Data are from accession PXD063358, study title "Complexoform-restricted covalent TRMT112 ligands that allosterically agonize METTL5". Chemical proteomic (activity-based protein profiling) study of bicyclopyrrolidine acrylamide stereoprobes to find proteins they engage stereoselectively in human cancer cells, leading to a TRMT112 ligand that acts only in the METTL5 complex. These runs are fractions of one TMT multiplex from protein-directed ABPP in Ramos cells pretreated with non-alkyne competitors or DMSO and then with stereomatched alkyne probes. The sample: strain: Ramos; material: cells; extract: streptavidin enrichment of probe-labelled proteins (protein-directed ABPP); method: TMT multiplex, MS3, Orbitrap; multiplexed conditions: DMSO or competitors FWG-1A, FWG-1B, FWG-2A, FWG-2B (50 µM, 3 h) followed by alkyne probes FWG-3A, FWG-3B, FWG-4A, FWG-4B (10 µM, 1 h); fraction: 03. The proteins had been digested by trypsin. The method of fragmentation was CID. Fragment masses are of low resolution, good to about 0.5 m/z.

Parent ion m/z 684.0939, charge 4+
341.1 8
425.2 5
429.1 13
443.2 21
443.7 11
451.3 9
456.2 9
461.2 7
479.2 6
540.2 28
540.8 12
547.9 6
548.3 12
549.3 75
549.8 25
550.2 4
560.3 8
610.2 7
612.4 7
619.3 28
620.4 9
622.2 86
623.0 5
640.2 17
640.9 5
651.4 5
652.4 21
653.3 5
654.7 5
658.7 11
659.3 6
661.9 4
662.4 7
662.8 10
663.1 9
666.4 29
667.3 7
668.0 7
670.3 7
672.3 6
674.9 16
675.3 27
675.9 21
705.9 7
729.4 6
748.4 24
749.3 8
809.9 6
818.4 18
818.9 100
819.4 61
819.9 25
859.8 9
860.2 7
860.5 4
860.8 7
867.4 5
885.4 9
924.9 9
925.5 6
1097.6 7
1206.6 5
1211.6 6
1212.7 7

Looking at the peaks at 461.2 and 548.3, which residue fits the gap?
Gap 87.1: serine (S), residue mass 87.0.

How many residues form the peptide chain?
It has 20 residues.

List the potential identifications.
(tmtpro)-K(tmtpro)VEEEGSPGDPDHEASTQGR
Reliability: 99%

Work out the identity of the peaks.
b10^2+: 818.9
y10^2+: 549.3
y19^3+: 666.4
y10-18^2+: 540.2
y6: 619.3
y7: 748.4
y4-18 or y8^2+: 443.2
y13-18^2+: 674.9
y5: 548.3
b13^3+: 662.8
b12^2+: 924.9
y6 M+1: 620.4
y8: 885.4
y7 M+1: 749.3
b5^2+: 612.4
y11: 1212.7
y10: 1097.6
y4: 461.2
b6^2+: 640.9

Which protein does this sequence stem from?
Opioid growth factor receptor (OGFR, Q9NZT2), residues 309 to 328.

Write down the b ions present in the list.
b5, b6, b10, b12 and b13.

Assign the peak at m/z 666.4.
Ion: y19^3+. m/z: 666.4. Corresponds to the last 19 residues (VEEEGSPGDPDHEASTQGR), charge 3+.

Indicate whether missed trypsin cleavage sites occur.
Missed sites: 1, after K1.